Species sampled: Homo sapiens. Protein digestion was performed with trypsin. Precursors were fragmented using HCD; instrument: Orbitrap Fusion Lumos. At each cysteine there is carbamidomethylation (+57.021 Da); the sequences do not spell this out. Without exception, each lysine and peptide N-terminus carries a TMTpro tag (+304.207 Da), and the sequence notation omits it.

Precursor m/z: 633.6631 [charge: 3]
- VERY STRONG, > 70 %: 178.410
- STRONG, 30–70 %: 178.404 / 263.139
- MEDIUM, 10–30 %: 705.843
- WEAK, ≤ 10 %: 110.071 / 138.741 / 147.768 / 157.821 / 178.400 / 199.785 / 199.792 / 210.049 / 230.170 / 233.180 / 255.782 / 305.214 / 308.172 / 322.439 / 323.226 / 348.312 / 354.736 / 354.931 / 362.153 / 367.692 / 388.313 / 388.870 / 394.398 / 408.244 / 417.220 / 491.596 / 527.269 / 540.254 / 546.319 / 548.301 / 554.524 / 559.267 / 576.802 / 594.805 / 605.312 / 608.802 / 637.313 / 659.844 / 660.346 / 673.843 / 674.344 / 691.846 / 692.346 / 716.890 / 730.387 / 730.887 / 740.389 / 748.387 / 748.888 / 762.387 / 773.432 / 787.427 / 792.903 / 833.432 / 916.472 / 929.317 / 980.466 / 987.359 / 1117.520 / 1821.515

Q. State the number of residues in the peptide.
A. It has 15 residues.

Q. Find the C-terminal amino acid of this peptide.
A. That is phenylalanine (F).

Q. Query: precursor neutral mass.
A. That works out to 1897.967 Da: (m/z − 1.00728) × 3.

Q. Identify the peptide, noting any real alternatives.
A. GPSSEAM[+15.9949]HVGHLIPF
Probability correct: 99%

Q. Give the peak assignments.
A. 263.139 is y2+ | 546.319 is b3+ | 762.387 is b5+ | 833.432 is b6+ | 980.466 is b7+ | 1117.520 is b8+ | 559.267 is b8++ | 608.802 is b9++ | 637.313 is b10++ | 705.843 is b11++ | 916.472 is b7-CH4SO+ | 308.172 is int. GHL | 110.071 is H immonium | 305.214 is tag ion